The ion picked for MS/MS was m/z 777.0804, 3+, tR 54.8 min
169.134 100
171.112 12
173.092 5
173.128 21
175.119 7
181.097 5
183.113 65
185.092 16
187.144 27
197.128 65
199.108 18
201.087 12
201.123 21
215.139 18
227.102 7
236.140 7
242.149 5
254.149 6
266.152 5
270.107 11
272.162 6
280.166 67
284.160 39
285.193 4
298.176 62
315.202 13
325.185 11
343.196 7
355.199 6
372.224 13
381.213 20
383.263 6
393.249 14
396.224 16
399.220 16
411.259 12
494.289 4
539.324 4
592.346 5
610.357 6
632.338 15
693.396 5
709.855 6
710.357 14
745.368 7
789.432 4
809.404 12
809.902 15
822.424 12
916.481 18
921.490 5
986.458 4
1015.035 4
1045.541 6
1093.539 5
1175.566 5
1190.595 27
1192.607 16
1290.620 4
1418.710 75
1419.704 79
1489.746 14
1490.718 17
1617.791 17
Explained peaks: 315.202 (y3 +PAK), 372.224 (y4 +G), 632.338 (y6 +PY), 1045.541 (y9 +EQR), 1192.607 (y10 +F), 1418.710 (y12 +PE), 709.855 (y12^2), 1489.746 (y13 +A), 745.368 (y13^2), 1617.791 (y15 +GA), 809.404 (y15^2), 916.481 (y17^2 +TI), 201.123 (b2 +VT), 399.220 (b4 +TP), 298.176 (y3-NH3), 355.199 (y4-NH3), 183.113 (b2-H2O), 284.160 (b3-H2O), 381.213 (b4-H2O), 173.128 (a2), 169.134 (internal PV-CO), 171.112 (internal IG), 181.097 (internal TP-H2O), 187.144 (internal TI-CO), 197.128 (internal PV), 199.108 (internal TP), 215.139 (internal TI), 227.102 (internal PE), 242.149 (internal IGA), 254.149 (internal TIG-H2O), 272.162 (internal TIG), 343.196 (internal TIGA), 411.259 (internal PVTI), 809.902 (y15^2 isotope), 1419.704 (y12 isotope)
Assignment: VTTPVTIGAAPEFEQRPYGPAK
Match probability: 0.99
PTMs: none | Elemental formula: C106H165N27O32 | Matched intensity: 73% | Order not fixed by the main ion series: V1-T2, T3-P4, T6-I7, G8-A9, P11-E12, E14-R16, P17-Y18, P20-K22

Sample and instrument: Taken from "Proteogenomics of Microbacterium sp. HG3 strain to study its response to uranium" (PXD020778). The sample was obtained from Microbacterium sp. Digested with trypsin. Spectrometer: Q Exactive HF.